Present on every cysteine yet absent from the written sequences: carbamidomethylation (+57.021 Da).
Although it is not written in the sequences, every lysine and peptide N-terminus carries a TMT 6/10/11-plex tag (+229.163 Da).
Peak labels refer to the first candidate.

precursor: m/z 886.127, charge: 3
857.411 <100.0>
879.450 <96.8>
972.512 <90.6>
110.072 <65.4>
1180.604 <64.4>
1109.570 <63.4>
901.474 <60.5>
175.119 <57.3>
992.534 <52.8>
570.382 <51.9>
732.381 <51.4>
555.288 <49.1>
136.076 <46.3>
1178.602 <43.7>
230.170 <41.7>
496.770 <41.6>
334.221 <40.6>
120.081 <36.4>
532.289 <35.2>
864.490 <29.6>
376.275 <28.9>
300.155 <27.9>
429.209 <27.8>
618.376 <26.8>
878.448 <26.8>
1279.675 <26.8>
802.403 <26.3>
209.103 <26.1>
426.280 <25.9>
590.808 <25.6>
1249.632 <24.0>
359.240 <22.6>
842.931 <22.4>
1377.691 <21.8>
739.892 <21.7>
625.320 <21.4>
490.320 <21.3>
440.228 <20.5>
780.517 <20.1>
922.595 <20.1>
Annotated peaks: 110.072 [immonium H], 120.081 [immonium F], 175.119 [y_1], 209.103 [int AH], 230.170 [intact tag], 300.155 [int LAD], 555.288 [y_9(2+)], 590.808 [y_10(2+)], 732.381 [b_4], 739.892 [y_13(2+)], 802.403 [y_6], 842.931 [b_13(2+)], 878.448 [b_14(2+)], 879.450 [b_5], 901.474 [y_7], 972.512 [y_8], 992.534 [b_6], 1109.570 [y_9], 1178.602 [b_8], 1180.604 [y_10], 1249.632 [b_9], 1279.675 [y_11], 1377.691 [b_10]
Rank 1: MEELFLADAQVAHAVQQEIER (confidence 0.99)
Calculated mass: 2655.3529 Da | Backbone bonds with an ion: 12 of 20 | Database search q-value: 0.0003 | Protein: Serine hydroxymethyltransferase (glyA, A0ABX6NE86) | Location: 1-21

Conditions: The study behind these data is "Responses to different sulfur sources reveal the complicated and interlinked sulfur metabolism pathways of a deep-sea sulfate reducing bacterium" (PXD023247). Organism of origin: Oceanidesulfovibrio marinus. Conditions of this sample: run type: fraction series; strain: CS1; material: cells. The digest was prepared with trypsin. Spectra were recorded on Q Exactive Plus using HCD fragmentation.